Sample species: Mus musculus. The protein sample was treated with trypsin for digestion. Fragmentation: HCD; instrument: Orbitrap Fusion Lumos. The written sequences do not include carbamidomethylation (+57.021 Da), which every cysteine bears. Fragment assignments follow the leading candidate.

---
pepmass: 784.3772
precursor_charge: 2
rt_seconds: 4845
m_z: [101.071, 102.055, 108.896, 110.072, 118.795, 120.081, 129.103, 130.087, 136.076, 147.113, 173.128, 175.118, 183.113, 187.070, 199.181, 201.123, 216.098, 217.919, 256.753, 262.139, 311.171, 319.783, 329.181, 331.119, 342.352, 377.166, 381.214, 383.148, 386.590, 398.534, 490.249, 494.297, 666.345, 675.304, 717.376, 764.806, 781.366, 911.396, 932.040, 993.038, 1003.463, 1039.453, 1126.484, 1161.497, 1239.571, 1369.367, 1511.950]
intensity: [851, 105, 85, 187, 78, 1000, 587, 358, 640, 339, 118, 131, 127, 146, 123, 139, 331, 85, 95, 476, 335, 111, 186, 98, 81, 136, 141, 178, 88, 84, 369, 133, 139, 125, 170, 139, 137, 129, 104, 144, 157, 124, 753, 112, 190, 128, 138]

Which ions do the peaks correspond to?
147.113,y1 +K
381.214,y3 +SF
494.297,y4 +L
666.345,y6 +GD
781.366,y7 +N(deam)
1039.453,y9 +EE
1126.484,y10 +S
1239.571,y11 +L
201.123,b2 +IS
329.181,b3 +Q
129.103,y1-H2O
130.087,y1-NH3
183.113,b2-H2O
311.171,b3-H2O
173.128,a2
216.098,internal SQ
101.071,Q immonium
102.055,E immonium
120.081,F immonium

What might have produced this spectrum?
ISQLSEEN(deam)GDLSFK, probability 0.99

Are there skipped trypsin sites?
It has none.